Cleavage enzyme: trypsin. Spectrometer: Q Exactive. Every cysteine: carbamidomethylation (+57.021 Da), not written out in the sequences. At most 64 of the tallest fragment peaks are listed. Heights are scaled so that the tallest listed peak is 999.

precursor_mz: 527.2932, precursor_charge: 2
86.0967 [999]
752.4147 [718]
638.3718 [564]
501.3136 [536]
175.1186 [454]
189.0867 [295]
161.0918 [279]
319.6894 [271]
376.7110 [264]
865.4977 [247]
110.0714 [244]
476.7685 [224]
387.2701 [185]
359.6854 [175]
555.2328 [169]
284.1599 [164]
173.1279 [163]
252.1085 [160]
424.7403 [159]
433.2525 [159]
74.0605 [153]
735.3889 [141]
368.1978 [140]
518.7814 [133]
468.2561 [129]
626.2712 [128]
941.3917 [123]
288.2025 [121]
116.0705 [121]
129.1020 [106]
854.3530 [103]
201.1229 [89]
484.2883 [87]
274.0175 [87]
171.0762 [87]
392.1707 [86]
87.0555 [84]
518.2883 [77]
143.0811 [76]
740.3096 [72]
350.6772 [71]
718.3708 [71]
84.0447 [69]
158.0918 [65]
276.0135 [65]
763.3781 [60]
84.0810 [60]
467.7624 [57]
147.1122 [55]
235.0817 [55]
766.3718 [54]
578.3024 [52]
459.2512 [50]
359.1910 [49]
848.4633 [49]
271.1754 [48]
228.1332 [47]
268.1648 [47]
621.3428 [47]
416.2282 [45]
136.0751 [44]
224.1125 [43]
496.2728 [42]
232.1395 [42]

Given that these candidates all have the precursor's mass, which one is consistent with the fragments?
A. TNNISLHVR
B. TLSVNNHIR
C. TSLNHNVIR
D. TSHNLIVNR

C, namely TSLNHNVIR. The counts of b and y ions that match are 2 for A, 6 for B, 12 for C and 6 for D.

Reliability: almost certain, 99%
Peak assignments: 74.0605 (a1), 86.0967 (imm L/I), 87.0555 (imm N), 110.0714 (imm H), 158.0918 (y1-NH3), 161.0918 (a2), 171.0762 (b2-H2O), 173.1279 (internal SL-CO), 175.1186 (y1), 189.0867 (b2), 201.1229 (internal SL), 224.1125 (internal NH-CO), 228.1332 (internal LN), 252.1085 (internal NH), 271.1754 (y2-NH3), 284.1599 (b3-H2O), 288.2025 (y2), 319.6894 (y5(2+)), 368.1978 (y6-NH3(2+)), 376.7110 (y6(2+)), 387.2701 (y3), 424.7403 (y7-NH3(2+)), 433.2525 (y7(2+)), 467.7624 (y8-H2O(2+)), 468.2561 (y8-NH3(2+)), 476.7685 (y8(2+)), 484.2883 (y4-NH3), 501.3136 (y4), 518.2883 (p-H2O(2+)), 518.7814 (p-NH3(2+)), 621.3428 (y5-NH3), 638.3718 (y5), 735.3889 (y6-NH3), 752.4147 (y6), 865.4977 (y7)